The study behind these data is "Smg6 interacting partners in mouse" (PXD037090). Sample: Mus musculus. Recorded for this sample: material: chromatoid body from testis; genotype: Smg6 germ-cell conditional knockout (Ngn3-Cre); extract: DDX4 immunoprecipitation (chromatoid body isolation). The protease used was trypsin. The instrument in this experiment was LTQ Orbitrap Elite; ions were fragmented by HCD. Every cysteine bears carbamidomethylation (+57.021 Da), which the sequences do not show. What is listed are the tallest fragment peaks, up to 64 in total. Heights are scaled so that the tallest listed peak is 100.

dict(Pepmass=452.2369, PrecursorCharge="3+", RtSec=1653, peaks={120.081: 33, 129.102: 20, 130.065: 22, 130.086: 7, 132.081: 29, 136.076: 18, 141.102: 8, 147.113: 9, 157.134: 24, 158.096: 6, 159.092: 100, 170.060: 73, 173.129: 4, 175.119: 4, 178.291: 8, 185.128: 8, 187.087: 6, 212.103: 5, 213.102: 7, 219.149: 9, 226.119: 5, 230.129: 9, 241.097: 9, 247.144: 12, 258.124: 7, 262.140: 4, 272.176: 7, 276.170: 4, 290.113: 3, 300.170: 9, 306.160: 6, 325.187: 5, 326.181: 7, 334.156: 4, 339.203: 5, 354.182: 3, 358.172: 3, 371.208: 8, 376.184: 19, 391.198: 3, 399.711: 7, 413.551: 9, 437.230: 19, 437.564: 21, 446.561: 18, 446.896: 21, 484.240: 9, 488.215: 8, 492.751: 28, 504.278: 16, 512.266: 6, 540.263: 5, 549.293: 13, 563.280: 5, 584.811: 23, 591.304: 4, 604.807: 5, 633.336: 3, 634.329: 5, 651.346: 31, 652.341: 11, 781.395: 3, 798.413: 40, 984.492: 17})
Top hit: WALWFFKNDK (confidence 99%)
PTMs: none
Chemical formula: C69H91N15O14
Calculated monoisotopic mass: 1353.6870 Da
Error: +1.4 ppm
Intensity explained: 60%
Order not shown by the fragments: none
Peaks accounted for:
y1 +K: 147.113
y2 +D: 262.140
y3 +N: 376.184
y4 +K: 504.278
y5 +F: 651.346
y6 +F: 798.413
y6++: 399.711
y7 +W: 984.492
y7++: 492.751
y8++ +L: 549.293
y9++ +A: 584.811
b2 +WA: 258.124
b3 +L: 371.208
y1-H2O: 129.102
y1-NH3: 130.086
y3-H2O: 358.172
y5-H2O: 633.336
y6-NH3: 781.395
y6-NH3++: 391.198
y7-NH3++: 484.240
a2: 230.129
parent-NH3+++: 446.561
int(AL-CO): 157.134
int(AL): 185.128
int(LW-CO): 272.176
int(FK): 276.170
int(LW): 300.170
int(WF-CO): 306.160
int(WF): 334.156
imm(F): 120.081
imm(W): 159.092
parent-NH3+++ isotope: 446.896